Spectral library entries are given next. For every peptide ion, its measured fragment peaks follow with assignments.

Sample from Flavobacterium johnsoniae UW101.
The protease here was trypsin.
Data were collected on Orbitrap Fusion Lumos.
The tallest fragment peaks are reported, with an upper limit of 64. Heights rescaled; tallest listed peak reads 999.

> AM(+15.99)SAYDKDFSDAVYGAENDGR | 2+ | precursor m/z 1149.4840
158.09 64 y1-NH3
158.61 74
175.12 131 y1
178.22 159
219.08 219 b2
226.12 82
232.14 778 y2
242.11 110 b3-CH4SO
244.13 157 int. DK
274.64 79
288.10 231 b3-H2O
295.14 206
305.57 81
306.11 190 b3
334.10 80
359.14 199 b4-H2O
377.15 108 b4
448.22 74
461.21 124 y4
577.33 92
590.25 223 y5
591.24 106 b6-CH4SO
616.08 87
661.29 137 y6
718.31 562 y7
734.41 79
816.35 88
827.42 95
834.36 259 b8-CH4SO
881.37 999 y8
961.91 116
980.44 329 y9
995.39 89
996.92 98 y18 2+
1040.44 132 y19 2+
1051.48 815 y10
1081.98 109
1117.48 545 precursor-CH4SO 2+
1131.96 98
1140.98 128 precursor-NH3 2+
1166.50 412 y11
1253.53 618 y12
1400.60 662 y13
1469.78 116
1515.63 731 y14
1643.73 254 y15
1758.75 233 y16
1922.81 114
ID confidence: confident, 99%

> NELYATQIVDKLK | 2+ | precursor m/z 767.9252
129.10 118 y1-H2O
130.09 45 y1-NH3
136.07 189 Imm-Y
147.11 93 y1
183.15 48
185.05 64
199.07 70
209.09 62
211.14 122
216.10 429 a2
221.90 40
226.08 269 b2-H2O
230.11 121 int. TQ
232.56 40
233.13 44
235.11 40 int. YA
244.08 55
244.09 999 b2
249.16 56
260.20 98 y2
264.63 36
298.14 61
301.15 67 int. ATQ
329.18 73 a3
339.17 94 b3-H2O
340.15 80 b3-NH3
343.20 94 int. TQI
350.14 55
357.18 903 b3
357.21 58 int. DKL
388.29 179 y3
419.23 287
456.28 55 int. IVDK
464.21 41 int. YATQ
503.32 168 y4
513.30 80
520.24 106 b4
559.29 56
578.29 38
580.85 40
602.39 197 y5
646.38 56 y11 2+
676.37 45
715.47 178 y6
759.41 42 precursor-NH3 2+
798.47 68
826.50 85 y7-NH3
843.52 117 y7
869.50 116
919.49 65
944.58 487 y8
949.27 42
958.59 42
1014.56 64
1015.61 661 y9
1032.57 92
1033.25 42
1146.66 45
1161.66 55 y10-NH3
1173.59 48
1178.67 776 y10
1188.66 55
1291.76 209 y11
1387.56 45
ID confidence: confident, 99%

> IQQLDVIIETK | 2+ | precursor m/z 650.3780
117.79 199
120.08 240
120.89 177
121.35 172
126.87 190
129.10 605 y1-H2O
130.96 178
131.12 423
138.80 207
142.68 243
147.11 339 y1
167.76 230
176.80 264
190.84 233
195.42 271
204.13 287
210.51 263
222.14 257
225.12 508 b2-NH3
229.05 252
239.07 277
242.15 999 b2
248.16 306 y2
254.05 283
255.82 299
302.75 255
328.19 304 int. LDV
346.39 276
370.21 311 b3
476.12 336
490.29 467 y4
689.15 282
719.30 295
760.82 348
797.43 544
812.66 329
817.46 643 y7
868.46 739
930.54 598 y8
974.22 326
1040.60 316 y9-H2O
1041.58 457 y9-NH3
1058.61 966 y9
1103.65 295
ID confidence: confident, 99%